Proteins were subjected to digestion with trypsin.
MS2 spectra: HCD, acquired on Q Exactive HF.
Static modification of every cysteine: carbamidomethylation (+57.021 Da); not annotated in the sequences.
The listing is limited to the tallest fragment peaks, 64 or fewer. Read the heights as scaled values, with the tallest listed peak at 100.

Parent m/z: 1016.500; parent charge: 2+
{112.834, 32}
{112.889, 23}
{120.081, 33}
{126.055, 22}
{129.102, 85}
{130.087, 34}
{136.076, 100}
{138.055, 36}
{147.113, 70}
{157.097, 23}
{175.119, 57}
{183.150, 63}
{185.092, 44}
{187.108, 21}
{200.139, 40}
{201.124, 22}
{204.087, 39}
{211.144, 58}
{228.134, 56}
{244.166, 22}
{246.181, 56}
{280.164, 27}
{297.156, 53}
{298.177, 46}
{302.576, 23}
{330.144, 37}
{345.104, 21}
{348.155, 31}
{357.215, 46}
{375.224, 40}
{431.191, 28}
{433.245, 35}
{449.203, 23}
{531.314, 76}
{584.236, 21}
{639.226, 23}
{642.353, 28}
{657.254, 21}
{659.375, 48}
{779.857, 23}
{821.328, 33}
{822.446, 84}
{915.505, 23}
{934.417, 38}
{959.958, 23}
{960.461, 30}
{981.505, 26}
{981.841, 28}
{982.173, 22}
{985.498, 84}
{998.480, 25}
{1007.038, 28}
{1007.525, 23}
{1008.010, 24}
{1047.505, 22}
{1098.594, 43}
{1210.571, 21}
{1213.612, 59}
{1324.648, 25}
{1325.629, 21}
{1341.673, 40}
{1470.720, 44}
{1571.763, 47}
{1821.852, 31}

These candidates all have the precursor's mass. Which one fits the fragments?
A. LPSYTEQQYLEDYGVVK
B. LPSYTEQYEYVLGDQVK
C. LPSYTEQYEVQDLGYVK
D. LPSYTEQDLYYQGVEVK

LPSYTEQDLYYQGVEVK, listed as D. Series b and y, matched ions: 10 for A, 11 for B, 12 for C and 19 for D.

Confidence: 99%
What each peak is: 147.11 [y1] | 246.18 [y2] | 375.22 [y3] | 531.31 [y5] | 659.38 [y6] | 822.45 [y7] | 985.50 [y8] | 1098.59 [y9] | 1213.61 [y10] | 1341.67 [y11] | 1470.72 [y12] | 1571.76 [y13] | 1821.85 [y15] | 959.96 [y16 2+] | 211.14 [b2] | 298.18 [b3] | 934.42 [b8] | 1047.51 [b9] | 1210.57 [b10] | 129.10 [y1-H2O] | 130.09 [y1-NH3] | 357.22 [y3-H2O] | 642.35 [y6-NH3] | 1324.65 [y11-NH3] | 280.16 [b3-H2O] | 183.15 [a2] | 157.10 [int(GV)] | 185.09 [int(PS)] | 330.14 [int(PSY-H2O)] | 348.16 [int(PSY)] | 449.20 [int(PSYT)] | 136.08 [immonium Y] | 960.46 [y16 2+ iso1]